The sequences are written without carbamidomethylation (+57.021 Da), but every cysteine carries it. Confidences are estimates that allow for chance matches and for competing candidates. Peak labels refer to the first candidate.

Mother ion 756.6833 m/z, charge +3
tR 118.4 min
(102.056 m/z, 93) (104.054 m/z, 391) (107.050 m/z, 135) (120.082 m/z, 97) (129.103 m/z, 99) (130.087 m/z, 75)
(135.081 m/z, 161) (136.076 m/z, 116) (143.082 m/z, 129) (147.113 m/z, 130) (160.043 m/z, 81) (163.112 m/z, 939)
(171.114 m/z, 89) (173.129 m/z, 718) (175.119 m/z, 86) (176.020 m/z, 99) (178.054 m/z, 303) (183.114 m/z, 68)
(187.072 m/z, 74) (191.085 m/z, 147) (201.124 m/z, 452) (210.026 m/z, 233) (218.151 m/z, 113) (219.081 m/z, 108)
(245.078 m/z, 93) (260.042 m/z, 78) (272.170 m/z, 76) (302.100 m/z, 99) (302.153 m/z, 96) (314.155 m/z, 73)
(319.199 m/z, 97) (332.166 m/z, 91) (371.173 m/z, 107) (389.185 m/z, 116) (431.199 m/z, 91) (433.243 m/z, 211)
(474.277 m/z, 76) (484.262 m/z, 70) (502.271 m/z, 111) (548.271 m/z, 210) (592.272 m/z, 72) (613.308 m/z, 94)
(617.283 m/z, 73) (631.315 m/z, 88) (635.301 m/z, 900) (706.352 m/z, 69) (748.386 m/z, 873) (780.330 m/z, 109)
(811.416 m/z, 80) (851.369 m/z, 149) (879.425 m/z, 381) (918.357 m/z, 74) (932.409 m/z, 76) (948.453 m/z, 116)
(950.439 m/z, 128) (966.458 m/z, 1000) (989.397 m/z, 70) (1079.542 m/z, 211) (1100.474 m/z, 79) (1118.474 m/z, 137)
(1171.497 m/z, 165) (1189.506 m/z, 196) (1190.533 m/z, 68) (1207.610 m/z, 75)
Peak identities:
m/z 102.056: imm E
m/z 104.054: imm M
m/z 129.103: y(1)-H2O
m/z 130.087: y(1)-NH3
m/z 147.113: y(1)
m/z 171.114: internal GL
m/z 173.129: a(2)
m/z 183.114: b(2)-H2O
m/z 187.072: internal EG
m/z 191.085: internal SM-CO
m/z 201.124: b(2)
m/z 218.151: y(2)
m/z 219.081: internal SM
m/z 245.078: internal ED
m/z 302.100: internal GED
m/z 302.153: internal IMG
m/z 314.155: b(3)-H2O
m/z 319.199: y(3)
m/z 332.166: b(3)
m/z 371.173: b(4)-H2O
m/z 389.185: b(4)
m/z 431.199: internal MGLE
m/z 433.243: y(4)
m/z 474.277: a(5)
m/z 484.262: b(5)-H2O
m/z 502.271: b(5)
m/z 548.271: y(5)
m/z 613.308: b(6)-H2O
m/z 631.315: b(6)
m/z 635.301: y(6)
m/z 748.386: y(7)
m/z 879.425: y(8)
m/z 932.409: b(9)
m/z 948.453: y(9)-H2O
m/z 966.458: y(9)
m/z 1079.542: y(10)
m/z 1118.474: b(11)
m/z 1171.497: b(12)-H2O
m/z 1189.506: b(12)
m/z 1207.610: y(12)
Leading candidate: SIMGLEGEDEGAISMLSDNTAK
Match confidence: 99%
Competing matches: n/a
Modifications: none
Theoretical neutral mass: 2267.0297 Da
Share of listed intensity explained: 71%
Backbone bonds with an ion: 18 of 21
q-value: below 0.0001
Source protein: Sec1 family domain-containing protein 1 (SCFD1, Q8WVM8)
Species: Homo sapiens
Neutral mass: 2267.028 Da

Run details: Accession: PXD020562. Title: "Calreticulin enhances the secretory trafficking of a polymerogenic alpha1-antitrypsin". The sample under study is from Homo sapiens. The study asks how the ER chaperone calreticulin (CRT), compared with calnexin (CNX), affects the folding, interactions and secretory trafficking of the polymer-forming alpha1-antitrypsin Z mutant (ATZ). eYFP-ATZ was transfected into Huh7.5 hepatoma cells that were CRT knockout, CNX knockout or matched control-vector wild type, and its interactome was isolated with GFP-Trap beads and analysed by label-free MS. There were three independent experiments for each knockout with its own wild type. The proteins were cleaved with trypsin. Fragmentation | HCD.